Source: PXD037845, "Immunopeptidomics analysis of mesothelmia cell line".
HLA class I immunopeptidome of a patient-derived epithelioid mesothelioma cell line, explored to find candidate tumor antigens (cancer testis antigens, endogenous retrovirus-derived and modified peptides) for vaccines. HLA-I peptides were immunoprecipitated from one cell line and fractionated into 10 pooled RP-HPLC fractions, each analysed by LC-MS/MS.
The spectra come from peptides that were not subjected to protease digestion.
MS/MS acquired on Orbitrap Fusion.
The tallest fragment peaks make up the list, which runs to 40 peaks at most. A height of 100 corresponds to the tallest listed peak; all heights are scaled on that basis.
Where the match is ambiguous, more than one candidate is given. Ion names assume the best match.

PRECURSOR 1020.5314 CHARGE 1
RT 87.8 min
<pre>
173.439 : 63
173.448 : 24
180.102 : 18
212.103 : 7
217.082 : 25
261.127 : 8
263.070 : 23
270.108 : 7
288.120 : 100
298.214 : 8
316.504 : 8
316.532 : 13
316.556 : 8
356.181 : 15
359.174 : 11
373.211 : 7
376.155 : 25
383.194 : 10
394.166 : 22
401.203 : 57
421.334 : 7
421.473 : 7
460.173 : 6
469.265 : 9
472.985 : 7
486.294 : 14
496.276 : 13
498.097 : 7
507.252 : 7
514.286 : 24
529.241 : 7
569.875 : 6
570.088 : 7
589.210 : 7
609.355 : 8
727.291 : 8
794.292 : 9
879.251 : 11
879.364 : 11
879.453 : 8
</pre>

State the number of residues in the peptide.
The peptide has 9 residues.

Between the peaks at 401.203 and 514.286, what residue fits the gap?
Observed 113.083, residue mass 113.084, matched to leucine or isoleucine (L/I).

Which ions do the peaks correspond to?
m/z 394.166: y3 +M(+15.99)DL
m/z 507.252: y4 +I
m/z 217.082: b2 +SE
m/z 288.120: b3 +A
m/z 401.203: b4 +L
m/z 514.286: b5 +L
m/z 376.155: y3-H2O
m/z 383.194: b4-H2O
m/z 496.276: b5-H2O
m/z 373.211: a4
m/z 486.294: a5
m/z 261.127: int IM(+15.99)
m/z 263.070: int M(+15.99)D
m/z 298.214: int ALL

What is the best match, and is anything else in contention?
SEALLIM(+15.99)DL
Confidence: 99%

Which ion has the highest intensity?
Ion b3 is the peak at m/z 288.120: the first 3 residues (SEA), charge 1+.

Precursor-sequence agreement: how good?
Expected m/z 1020.5282; deviation +3.2 ppm.